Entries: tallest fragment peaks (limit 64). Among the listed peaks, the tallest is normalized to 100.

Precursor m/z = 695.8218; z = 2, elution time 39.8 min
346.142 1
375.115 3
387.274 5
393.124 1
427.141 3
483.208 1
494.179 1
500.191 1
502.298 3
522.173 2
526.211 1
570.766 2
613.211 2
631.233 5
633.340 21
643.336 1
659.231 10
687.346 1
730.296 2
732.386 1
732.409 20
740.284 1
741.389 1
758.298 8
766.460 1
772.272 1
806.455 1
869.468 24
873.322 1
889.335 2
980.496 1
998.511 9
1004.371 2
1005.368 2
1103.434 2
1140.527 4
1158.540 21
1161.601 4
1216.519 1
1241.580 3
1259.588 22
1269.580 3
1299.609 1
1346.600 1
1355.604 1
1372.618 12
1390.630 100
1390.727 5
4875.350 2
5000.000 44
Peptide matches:
1. MTC(+57.02)EHVMDVLR | 99%
Theoretical neutral mass: 1389.6203 Da
Mass error: +6.3 ppm
Bond coverage: 10 of 10
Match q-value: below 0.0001
Precursor neutral mass: 1389.629 Da
Fragment annotation: 1390.630 [parent], 869.468 [y7], 1259.588 [y10], 1158.540 [y9], 633.340 [y5], 732.409 [y6], 659.231 [b5], 998.511 [y8], 758.298 [b6], 387.274 [y3], 631.233 [a5], 1140.527 [y9-H2O], 502.298 [y4], 1241.580 [y10-H2O], 375.115 [b3-H2O], 427.141 [int. C(+57.02)EH], 570.766 [y9-H2O++], 522.173 [b4], 1005.368 [b8 13C], 1103.434 [b9], 1004.371 [b8], 889.335 [b7], 980.496 [y8-H2O], 526.211 [int. C(+57.02)EHV], 1216.519 [b10], 393.124 [b3], 740.284 [b6-H2O], 346.142 [int. VMD]

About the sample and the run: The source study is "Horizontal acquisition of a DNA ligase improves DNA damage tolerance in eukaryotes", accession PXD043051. In terms of species, the sample is from Adineta vaga. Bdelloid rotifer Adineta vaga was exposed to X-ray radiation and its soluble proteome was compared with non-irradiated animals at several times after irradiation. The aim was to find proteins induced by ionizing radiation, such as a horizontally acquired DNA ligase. Recorded for this sample: material: whole animal soluble protein extract. Proteins were digested with trypsin. The instrument was timsTOF Pro.